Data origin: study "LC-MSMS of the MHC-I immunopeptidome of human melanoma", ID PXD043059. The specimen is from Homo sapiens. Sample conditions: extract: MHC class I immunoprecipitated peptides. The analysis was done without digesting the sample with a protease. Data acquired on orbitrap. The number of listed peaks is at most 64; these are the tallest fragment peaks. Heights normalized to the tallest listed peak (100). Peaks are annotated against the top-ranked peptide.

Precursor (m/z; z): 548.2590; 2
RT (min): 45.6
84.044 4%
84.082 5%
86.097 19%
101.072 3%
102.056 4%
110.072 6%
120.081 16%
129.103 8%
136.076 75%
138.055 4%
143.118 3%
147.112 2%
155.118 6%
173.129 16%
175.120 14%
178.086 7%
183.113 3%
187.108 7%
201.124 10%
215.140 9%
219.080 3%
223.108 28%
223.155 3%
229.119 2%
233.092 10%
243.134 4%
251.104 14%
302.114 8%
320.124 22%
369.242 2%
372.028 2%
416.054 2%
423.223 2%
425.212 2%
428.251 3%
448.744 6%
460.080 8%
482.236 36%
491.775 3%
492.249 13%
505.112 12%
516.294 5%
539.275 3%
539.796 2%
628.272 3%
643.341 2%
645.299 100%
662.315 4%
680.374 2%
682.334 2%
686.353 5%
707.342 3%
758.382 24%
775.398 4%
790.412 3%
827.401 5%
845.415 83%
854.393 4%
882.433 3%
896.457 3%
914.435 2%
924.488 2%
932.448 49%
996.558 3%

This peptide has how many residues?
Residues: 9.

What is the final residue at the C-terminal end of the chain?
Arginine, i.e. R.

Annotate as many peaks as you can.
y5 645.299; y7 845.415; immonium Y 136.076; y8 932.448; y4 482.236; a2 223.108; y6 758.382; b3-H2O 320.124; immonium L/I 86.097; int(SI-CO) 173.129; b2 251.104; y1 175.120; int(SI) 201.124; b2-H2O 233.092; y7-H2O 827.401; int(SI-H2O) 183.113; y5-NH3 628.272; y3 425.212; y8-H2O 914.435

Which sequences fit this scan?
YSSIYGSYR
Posterior probability: 99%
Other candidates: none

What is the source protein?
Cytoplasmic FMR1-interacting protein 1 (CYFIP1, Q7L576), residues 898 to 906.